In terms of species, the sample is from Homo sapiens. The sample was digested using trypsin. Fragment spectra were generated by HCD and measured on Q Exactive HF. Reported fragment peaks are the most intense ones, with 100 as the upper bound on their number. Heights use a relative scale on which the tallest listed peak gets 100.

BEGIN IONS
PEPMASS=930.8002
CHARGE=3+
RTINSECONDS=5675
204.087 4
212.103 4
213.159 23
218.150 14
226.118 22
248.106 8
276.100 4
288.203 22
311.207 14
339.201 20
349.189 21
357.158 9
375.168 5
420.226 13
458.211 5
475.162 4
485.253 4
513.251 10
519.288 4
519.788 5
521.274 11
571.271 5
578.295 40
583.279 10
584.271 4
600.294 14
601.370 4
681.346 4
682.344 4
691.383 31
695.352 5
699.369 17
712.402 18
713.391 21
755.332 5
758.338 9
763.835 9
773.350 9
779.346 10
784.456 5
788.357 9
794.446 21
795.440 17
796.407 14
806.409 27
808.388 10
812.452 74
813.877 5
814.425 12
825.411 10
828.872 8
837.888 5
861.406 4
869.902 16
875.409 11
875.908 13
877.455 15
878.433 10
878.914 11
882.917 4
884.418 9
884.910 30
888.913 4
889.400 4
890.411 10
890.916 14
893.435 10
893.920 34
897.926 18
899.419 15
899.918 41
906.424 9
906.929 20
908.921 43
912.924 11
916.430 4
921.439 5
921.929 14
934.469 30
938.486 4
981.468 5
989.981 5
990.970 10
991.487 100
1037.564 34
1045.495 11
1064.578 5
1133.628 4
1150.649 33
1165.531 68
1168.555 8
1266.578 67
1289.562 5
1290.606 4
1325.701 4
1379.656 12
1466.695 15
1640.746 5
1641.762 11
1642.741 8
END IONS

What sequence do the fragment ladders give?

Precursor m/z = 930.8002, charge = 3+, neutral mass = 2789.379 Da.

Beginning at water plus a proton (19.018), read the y ions from the C-terminus:
y2 218.150: +199.132 = a gap that could be A + K
y3 349.189: +131.039 = M
y4 420.226: +71.037 = A
y5 521.274: +101.048 = T
y6 578.295: +57.021 = G
y7 691.383: +113.088 = L/I
y8 806.409: +115.026 = D
y9 877.455: +71.046 = A
y10 934.469: +57.014 = G
y11 991.487: +57.018 = G
y12 1165.531: +174.044 = C(+71.04)
y13 1266.578: +101.047 = T
y14 1379.656: +113.078 = L/I
y15 1466.695: +87.039 = S
y16 1640.746: +174.051 = C(+71.04)
Final y -> MH+: 1149.64 = an unread stretch

b ions, from the N-terminus, starting at a proton (1.007):
b2 213.159: +212.152 = a gap that could be L/I + V
b? 571.271: +358.112 = an unread stretch
b? 699.369: +128.098 = K
b? 812.452: +113.083 = L/I
b? 1037.564: +225.112 = a gap that could be P + Q
b? 1150.649: +113.085 = L/I

Reading, N- to C-terminus: <212.152><358.112>KL<225.112>LC(pam)SLTC(pam)GGADLGTAM<199.132> (unresolved stretches are given as masses). L is written for L/I.

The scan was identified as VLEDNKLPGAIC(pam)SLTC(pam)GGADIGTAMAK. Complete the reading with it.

212.152 = VL (calculated 212.152)
358.112 = EDN (calculated 358.112)
225.112 = PGA (calculated 225.111)
199.132 = AK (calculated 199.132)
Whole peptide: calculated 2789.376 Da, measured 2789.379.

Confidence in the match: 0.99
Fragment assignments:
213.159 b2
218.150 y2
226.118 int PGA
248.106 int TC(pam)-CO
276.100 int TC(pam)
339.201 int LPGA
349.189 y3
357.158 int IC(pam)S-H2O
375.168 int IC(pam)S
420.226 y4
513.251 int PGAIC(pam)
519.288 b10++
519.788 b10++ M+1
521.274 y5
571.271 b5
578.295 y6
583.279 y12++
681.346 b6-H2O
682.344 b6-NH3
691.383 y7
699.369 b6
784.456 a7
794.446 b7-H2O
806.409 y8
812.452 b7
877.455 y9
912.924 y18++
934.469 y10
981.468 y20-NH3++
989.981 y20++
991.487 y11
1037.564 b10
1133.628 b11-NH3
1150.649 b11
1165.531 y12
1266.578 y13
1379.656 y14
1466.695 y15
1640.746 y16